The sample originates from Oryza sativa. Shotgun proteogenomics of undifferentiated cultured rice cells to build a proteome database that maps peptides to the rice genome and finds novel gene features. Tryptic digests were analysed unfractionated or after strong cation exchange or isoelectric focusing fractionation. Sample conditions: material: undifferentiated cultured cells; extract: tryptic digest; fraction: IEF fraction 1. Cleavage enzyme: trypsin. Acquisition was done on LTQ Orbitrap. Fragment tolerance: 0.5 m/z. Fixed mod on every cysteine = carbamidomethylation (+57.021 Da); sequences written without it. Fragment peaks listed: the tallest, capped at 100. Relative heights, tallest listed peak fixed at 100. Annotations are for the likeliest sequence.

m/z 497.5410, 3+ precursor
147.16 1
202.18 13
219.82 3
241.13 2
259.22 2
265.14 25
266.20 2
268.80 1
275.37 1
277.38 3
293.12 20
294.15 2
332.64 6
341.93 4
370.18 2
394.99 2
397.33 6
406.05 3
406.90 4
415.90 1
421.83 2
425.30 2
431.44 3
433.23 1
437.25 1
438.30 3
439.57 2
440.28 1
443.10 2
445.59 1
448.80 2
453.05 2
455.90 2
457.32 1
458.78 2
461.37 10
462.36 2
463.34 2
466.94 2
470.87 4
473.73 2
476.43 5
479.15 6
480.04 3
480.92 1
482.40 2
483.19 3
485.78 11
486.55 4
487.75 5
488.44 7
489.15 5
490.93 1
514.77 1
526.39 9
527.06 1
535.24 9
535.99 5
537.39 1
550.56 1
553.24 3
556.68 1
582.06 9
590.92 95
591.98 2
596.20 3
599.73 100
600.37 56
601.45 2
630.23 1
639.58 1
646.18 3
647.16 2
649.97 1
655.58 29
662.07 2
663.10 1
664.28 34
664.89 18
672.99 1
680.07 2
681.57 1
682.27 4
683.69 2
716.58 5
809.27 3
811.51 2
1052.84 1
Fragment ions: 219.82 = y3^2+, 265.14 = a2, 277.38 = y4^2+, 293.12 = b2, 341.93 = y5^2+, 438.30 = y3, 470.87 = y7^2+, 526.39 = y8-H2O^2+, 535.24 = y8^2+ or y4-H2O, 553.24 = y4, 590.92 = y9-H2O^2+, 599.73 = y9^2+, 655.58 = y10-H2O^2+ or y10-NH3^2+, 664.28 = y10^2+, 680.07 = b5, 682.27 = y5, 809.27 = b6
Peptide: YEEEEEEDYKK
Match confidence: 0.99
Modifications: none; Calculated mass: 1489.6096 Da; Backbone bonds with an ion: 7 of 10; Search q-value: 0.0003